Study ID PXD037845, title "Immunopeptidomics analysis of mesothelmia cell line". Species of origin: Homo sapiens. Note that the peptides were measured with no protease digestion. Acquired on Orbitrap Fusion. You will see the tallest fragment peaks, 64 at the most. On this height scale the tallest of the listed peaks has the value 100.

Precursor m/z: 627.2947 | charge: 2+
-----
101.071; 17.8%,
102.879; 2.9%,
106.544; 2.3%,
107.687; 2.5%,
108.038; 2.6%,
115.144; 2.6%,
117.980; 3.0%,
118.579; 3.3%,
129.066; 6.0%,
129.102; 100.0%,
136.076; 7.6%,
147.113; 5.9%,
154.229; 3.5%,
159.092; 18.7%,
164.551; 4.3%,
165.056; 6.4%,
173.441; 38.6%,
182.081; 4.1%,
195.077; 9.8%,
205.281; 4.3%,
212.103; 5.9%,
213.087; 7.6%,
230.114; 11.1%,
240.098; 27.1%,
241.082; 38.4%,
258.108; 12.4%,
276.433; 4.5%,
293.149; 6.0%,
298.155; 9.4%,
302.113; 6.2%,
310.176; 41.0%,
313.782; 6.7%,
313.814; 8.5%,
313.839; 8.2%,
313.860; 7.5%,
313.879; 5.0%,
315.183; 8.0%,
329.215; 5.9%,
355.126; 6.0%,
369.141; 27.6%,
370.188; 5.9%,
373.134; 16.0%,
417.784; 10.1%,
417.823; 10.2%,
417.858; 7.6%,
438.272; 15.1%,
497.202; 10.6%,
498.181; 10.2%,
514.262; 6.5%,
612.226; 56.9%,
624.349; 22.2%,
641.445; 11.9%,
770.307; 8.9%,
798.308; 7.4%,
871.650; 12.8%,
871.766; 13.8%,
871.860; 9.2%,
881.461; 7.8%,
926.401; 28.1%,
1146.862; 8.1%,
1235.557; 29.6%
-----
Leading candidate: QEQEDWKKY
Estimated probability: 99%
Alternative assignments: none
Modified residues: none
Elemental formula: C56H80N14O19
Calculated monoisotopic mass: 1252.5724 Da
Mass error: +1.9 ppm
Intensity explained: 50%
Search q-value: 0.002
From protein: Transmembrane emp24 domain-containing protein 5 (TMED5, Q9Y3A6)
Protein positions: 134-142
Species: Homo sapiens
Measured neutral mass: 1252.575 Da
Residues whose order the peaks leave open: Q1-E2, Q3-E4
Ions assigned:
mz,ion
101.071,a1
136.076,immonium Y
159.092,immonium W
182.081,y1
230.114,a2
240.098,b2-H2O
241.082,b2-NH3
258.108,b2
293.149,y2-NH3
302.113,int DW
310.176,y2
315.183,int WK
355.126,int QED-H2O
369.141,b3-NH3
370.188,y5^2
373.134,int QED
438.272,y3
497.202,b4-H2O
498.181,b4-NH3
612.226,b5-H2O
624.349,y4
798.308,b6-H2O
926.401,b7-H2O